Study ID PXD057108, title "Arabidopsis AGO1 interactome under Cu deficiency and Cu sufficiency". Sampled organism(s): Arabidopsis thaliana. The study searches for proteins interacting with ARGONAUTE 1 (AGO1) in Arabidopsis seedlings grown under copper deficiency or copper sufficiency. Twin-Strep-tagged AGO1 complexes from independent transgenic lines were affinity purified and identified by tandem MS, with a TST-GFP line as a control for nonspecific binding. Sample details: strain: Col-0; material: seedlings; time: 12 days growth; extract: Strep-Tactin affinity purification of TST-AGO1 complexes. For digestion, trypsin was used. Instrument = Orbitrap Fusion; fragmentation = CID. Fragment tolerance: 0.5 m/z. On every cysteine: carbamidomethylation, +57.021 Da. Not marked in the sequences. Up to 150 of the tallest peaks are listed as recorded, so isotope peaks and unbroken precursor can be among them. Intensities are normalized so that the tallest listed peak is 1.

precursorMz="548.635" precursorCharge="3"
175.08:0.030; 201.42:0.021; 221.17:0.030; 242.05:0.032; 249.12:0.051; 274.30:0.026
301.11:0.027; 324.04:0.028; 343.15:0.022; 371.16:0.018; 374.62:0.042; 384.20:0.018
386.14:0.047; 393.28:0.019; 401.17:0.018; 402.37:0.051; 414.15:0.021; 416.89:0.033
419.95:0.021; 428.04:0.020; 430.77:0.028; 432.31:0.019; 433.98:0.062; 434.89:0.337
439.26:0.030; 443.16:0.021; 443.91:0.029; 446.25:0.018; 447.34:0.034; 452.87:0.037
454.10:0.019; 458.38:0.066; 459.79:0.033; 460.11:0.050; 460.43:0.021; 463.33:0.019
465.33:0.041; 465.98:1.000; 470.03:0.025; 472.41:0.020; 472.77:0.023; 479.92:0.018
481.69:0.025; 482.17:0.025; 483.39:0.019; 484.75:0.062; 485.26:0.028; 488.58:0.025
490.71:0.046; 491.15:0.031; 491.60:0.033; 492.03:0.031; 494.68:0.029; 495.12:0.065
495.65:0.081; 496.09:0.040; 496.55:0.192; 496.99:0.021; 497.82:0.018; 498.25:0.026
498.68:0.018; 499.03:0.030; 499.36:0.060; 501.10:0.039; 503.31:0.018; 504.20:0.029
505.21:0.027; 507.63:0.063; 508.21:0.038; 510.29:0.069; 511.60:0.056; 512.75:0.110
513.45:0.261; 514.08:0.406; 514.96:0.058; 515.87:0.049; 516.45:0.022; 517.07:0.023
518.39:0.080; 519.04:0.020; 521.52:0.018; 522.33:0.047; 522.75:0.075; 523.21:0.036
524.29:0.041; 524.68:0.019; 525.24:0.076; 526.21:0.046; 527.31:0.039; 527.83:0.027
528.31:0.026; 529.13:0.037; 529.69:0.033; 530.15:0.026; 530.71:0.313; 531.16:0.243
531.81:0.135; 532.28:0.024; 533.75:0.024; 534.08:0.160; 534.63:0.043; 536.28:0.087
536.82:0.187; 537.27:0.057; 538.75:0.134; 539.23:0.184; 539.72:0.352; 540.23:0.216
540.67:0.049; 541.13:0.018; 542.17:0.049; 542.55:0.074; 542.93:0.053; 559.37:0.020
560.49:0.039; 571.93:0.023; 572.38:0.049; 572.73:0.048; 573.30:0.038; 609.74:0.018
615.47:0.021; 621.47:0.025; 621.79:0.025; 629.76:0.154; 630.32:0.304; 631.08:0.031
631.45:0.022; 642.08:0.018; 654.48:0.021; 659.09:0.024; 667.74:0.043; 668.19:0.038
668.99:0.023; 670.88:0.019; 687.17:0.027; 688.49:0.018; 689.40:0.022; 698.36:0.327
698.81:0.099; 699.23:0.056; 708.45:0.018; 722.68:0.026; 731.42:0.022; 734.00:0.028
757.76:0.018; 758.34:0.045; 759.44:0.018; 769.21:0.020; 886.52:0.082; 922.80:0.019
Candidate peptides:
  TFHDLSGKQVEVKR (confidence 99%)
PTMs: none
Formula: C72H118N22O22
Matched intensity: 27%
Bonds covered: 6 of 13
Observed mass: 1642.883 Da
Order taken from the database: T1-F2, L5-Q9, E11-K13
Peak identities: 175.08 [y1]; 531.16 [y4]; 630.32 [y5]; 629.76 [y11++]; 698.36 [y12++]; 465.98 [y12+++]; 249.12 [b2]; 386.14 [b3]; 501.10 [b4]; 434.89 [b8-H2O++ or y7-H2O++]; 886.52 [y7 or b8]